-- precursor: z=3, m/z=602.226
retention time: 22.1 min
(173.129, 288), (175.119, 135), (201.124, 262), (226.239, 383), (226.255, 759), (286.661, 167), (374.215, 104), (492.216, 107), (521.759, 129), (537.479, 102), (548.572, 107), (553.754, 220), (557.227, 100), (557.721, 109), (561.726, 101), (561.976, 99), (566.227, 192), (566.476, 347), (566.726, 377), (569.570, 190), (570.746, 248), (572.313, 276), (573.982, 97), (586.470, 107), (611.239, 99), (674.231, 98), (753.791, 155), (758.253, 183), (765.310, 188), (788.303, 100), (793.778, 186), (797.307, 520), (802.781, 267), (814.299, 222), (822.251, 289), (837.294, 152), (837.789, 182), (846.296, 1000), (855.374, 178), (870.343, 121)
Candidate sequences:
1) ISEQHEMQGM[Oxidation]DM[Oxidation]T[Phospho]R - probable, 90%
Formula: C66H110N21O30PS3 | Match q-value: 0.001
Peak identities: y1 175.119; y6 822.251; y10++ 674.231; y12++ 802.781; y13++ 846.296; b2 201.124; b7 855.374; b8++ 492.216; y6-CH4SO 758.253; y12-H3PO4++ 753.791; y12-H2O++ 793.778; y13-H3PO4++ 797.307; y13-CH4SO++ 814.299; y13-H2O++ 837.294; y13-NH3++ 837.789; a2 173.129; precursor-H3PO4+++ 569.570

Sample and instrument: Source species: Arabidopsis thaliana. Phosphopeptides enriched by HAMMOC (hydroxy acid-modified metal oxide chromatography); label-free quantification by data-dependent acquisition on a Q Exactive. Sample conditions: strain: Col-0; genotype: wild type; material: root; treatment: abscisic acid (ABA); dose: 50 µM; time: 0 min; extract: phosphopeptide enrichment (HAMMOC). Proteins were subjected to digestion with trypsin. Tandem mass spectra were obtained on Q Exactive by means of HCD fragmentation.